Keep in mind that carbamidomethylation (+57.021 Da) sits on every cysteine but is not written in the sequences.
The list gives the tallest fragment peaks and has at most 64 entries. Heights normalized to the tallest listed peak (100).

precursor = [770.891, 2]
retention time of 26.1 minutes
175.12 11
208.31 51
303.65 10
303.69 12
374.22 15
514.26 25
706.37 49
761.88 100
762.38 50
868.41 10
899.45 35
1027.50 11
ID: ERVEQPEAVEAAGR
Reliability: 0.90
Molecular formula: C63H105N21O24; Monoisotopic mass: 1539.7641 Da; Intensity explained: 81%; Backbone bonds with an ion: 6 of 13; Protein match: Ribonuclease E (rne, A0A1R1J4G4); Protein positions: 710-723; Residues whose order the peaks leave open: R2-E4, P6-E7, A8-E10, A11-G13
Annotation: y1 +R 175.12, y4 +AAG 374.22, y9 899.45, y10 +Q 1027.50, y13^2 +RVE 706.37, b4 514.26, b7 +QPE 868.41, precursor-H2O^2 761.88, precursor-NH3^2 762.38

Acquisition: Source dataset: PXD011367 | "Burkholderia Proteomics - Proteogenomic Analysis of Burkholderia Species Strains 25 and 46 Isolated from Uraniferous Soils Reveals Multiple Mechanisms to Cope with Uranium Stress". The material is from Burkholderia sp. H5.7(2011). Experimental condition: strain: SRS-46; genome: SAMN08567954; material: cells; treatment: uranyl nitrate; dose: 1000 µM uranium; time: 1 day; medium: 4 M medium with 0.04% yeast extract. The proteins were cleaved with trypsin. The measurements were made on Q Exactive.